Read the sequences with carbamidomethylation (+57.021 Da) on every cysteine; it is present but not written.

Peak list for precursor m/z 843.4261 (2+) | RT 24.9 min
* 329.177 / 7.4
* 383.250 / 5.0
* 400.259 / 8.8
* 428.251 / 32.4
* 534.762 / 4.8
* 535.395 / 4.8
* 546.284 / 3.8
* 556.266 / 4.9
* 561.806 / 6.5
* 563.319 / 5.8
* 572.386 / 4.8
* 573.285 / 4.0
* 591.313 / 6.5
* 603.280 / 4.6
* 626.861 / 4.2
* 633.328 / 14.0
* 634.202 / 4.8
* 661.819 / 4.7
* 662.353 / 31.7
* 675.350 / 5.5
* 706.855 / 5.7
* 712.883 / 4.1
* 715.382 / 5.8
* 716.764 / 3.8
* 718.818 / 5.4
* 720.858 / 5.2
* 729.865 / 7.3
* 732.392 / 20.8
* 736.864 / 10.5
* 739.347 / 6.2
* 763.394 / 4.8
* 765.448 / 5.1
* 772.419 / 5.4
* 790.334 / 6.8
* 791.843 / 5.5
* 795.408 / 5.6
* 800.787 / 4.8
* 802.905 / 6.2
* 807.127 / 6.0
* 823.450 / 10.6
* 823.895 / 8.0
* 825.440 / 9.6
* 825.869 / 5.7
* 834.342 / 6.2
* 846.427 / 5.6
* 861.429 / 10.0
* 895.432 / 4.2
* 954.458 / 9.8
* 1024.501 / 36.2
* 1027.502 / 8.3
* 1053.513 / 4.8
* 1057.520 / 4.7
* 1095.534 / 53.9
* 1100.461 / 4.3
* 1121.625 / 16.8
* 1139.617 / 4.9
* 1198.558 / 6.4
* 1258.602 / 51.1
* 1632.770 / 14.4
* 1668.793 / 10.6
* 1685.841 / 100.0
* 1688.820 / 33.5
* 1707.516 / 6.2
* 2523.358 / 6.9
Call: LTNVYAYEVDGNTVK
Posterior probability: 99%
Not ruled out: nothing close
PTMs: none
Error: +4.0 ppm
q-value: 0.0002
Species: Phytophthora nicotianae
Order taken from the database: L1-N3, D10-K15
Assignments: prec at 1685.84; y(10) at 1095.53; y(11) at 1258.60; y(9) at 1024.50; b(4) at 428.25; b(6) at 662.35; y(7) at 732.39; y(6) at 633.33; y(8) at 861.43; b(8) at 954.46; a(4) at 400.26; b(3) at 329.18; b(5) at 591.31; a(5) at 563.32; b(9) at 1053.51

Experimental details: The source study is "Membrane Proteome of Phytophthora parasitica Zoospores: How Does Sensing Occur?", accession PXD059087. In terms of species, the sample is from Phytophthora nicotianae. Sample details: material: zoospore flagella membrane fraction; time: zoospore stage; medium: V8 liquid medium, then 2% water agar for 7 days, zoospores released in water; extract: membrane-enriched (Mem-PER), SDS-PAGE gel band in-gel tryptic digest. Digestion protease: trypsin. The mass spectrometer was timsTOF Pro.